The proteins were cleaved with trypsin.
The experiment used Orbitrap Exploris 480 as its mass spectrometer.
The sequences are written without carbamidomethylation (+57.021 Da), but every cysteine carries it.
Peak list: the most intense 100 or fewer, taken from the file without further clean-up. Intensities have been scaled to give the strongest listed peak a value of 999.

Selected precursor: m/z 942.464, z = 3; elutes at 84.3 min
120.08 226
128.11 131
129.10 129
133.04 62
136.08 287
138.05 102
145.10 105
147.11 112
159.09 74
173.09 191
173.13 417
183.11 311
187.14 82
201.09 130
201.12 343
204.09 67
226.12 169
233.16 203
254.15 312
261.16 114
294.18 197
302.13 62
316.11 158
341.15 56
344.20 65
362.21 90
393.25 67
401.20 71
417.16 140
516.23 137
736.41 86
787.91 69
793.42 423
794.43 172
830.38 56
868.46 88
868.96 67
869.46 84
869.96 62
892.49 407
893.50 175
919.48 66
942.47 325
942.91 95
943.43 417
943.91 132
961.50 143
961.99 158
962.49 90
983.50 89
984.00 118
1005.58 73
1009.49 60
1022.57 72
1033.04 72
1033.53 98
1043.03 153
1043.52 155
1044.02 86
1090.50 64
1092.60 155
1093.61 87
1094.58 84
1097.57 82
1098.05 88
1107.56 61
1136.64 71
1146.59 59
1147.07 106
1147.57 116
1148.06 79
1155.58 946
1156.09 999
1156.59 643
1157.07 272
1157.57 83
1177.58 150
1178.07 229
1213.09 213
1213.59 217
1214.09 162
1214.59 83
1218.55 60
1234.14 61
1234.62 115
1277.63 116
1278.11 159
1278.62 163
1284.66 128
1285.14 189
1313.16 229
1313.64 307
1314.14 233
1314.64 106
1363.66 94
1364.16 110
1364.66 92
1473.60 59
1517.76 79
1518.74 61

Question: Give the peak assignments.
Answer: 120.08 = imm F, 129.10 = y1-H2O, 136.08 = imm Y, 145.10 = internal TA-CO, 147.11 = y1, 159.09 = imm W, 173.09 = internal TA, 173.13 = a2, 183.11 = b2-H2O, 201.09 = internal AE, 201.12 = b2, 226.12 = internal PQ, 254.15 = b3-H2O, 261.16 = y4^2, 294.18 = y2, 302.13 = internal TAE, 316.11 = internal AED, 341.15 = internal DPQ, 393.25 = y3, 401.20 = b4, 417.16 = internal TAED, 516.23 = b5, 736.41 = y6, 793.42 = y7, 794.43 = y7 isotope, 868.46 = y15^2, 868.96 = y15^2 isotope, 869.46 = y15^2 2nd isotope, 869.96 = y15^2 3rd isotope, 892.49 = y8, 893.50 = y8 isotope, 961.50 = y16^2, 1005.58 = y9, 1043.03 = y17^2, 1090.50 = b9, 1092.60 = y10, 1093.61 = y10 isotope, 1098.05 = y18-H2O^2, 1146.59 = y19-H2O^2, 1147.07 = y19-NH3^2, 1147.57 = y19-NH3^2 isotope, 1148.06 = y19-NH3^2 2nd isotope, 1155.58 = y19^2, 1156.09 = y19^2 isotope, 1156.59 = y19^2 2nd isotope, 1213.09 = y20^2, 1213.59 = y20^2 isotope, 1214.09 = y20^2 2nd isotope, 1214.59 = y20^2 3rd isotope, 1277.63 = y21^2, 1313.16 = y22^2, 1363.66 = y23^2, 1364.16 = y23^2 isotope, 1364.66 = y23^2 2nd isotope

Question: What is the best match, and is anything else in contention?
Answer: VTAEDPQYWERETQSIVGSQQVFK
ID confidence: firm, 99%

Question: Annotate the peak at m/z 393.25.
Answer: The identity of the m/z 393.25 peak is y3: the last 3 residues (VFK), charge 1+.

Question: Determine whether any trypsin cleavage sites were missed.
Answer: Total missed: 1 (after R11).

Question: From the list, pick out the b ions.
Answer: b2, b4, b5 and b9.